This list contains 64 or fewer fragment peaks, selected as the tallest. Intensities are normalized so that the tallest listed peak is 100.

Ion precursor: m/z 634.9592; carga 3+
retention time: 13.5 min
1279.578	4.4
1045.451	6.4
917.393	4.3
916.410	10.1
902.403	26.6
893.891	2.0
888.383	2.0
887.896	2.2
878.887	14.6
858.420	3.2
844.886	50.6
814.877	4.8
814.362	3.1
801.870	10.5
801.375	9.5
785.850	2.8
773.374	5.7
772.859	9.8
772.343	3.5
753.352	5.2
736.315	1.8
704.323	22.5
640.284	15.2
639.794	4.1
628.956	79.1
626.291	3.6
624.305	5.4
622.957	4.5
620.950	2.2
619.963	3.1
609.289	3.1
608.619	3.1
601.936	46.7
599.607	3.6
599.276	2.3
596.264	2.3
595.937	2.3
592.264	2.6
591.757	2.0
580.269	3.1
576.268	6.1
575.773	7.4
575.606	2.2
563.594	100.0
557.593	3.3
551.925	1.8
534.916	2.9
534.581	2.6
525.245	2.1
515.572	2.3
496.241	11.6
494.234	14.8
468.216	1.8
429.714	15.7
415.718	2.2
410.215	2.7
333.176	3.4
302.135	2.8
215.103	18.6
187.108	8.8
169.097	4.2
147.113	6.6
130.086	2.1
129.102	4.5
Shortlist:
- VDSGHKPHEYQEYGEK 99%
Modifications: none | Formula: C83H119N23O29 | Monoisotopic mass: 1901.8544 Da | Precursor mass error: +0.7 ppm | Share of listed intensity explained: 87% | Cleavages seen: 14 of 15 | Precursor neutral mass: 1901.856 Da | Order not shown by the fragments: H5-K6
Peak identities: 129.102 (y1-H2O), 130.086 (y1-NH3), 147.113 (y1), 187.108 (a2), 215.103 (b2), 302.135 (b3), 333.176 (y3), 410.215 (internal SGHK), 429.714 (b8++), 494.234 (b9++), 496.241 (y4), 534.581 (y13+++), 534.916 (y13+++ iso1), 563.594 (y14+++), 575.773 (b10++), 591.757 (y9++), 592.264 (y9++ iso1), 601.936 (y15+++), 624.305 (b6), 628.956 (prec-H2O+++), 639.794 (b11++), 640.284 (y10++), 704.323 (b12++), 736.315 (y6-NH3), 753.352 (y6), 772.859 (y12++), 785.850 (b13++), 801.375 (y13++), 801.870 (y13++ iso1), 814.362 (b14++), 844.886 (y14++), 858.420 (b8), 878.887 (b15++), 893.891 (y15-NH3++), 902.403 (y15++), 916.410 (y7), 1045.451 (y8), 1279.578 (y10)

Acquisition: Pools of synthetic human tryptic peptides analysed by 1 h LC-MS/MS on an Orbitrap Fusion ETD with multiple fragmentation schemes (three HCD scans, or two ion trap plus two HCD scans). Conditions of this sample: run type: standard. The method of fragmentation was HCD. Material: synthetic peptides.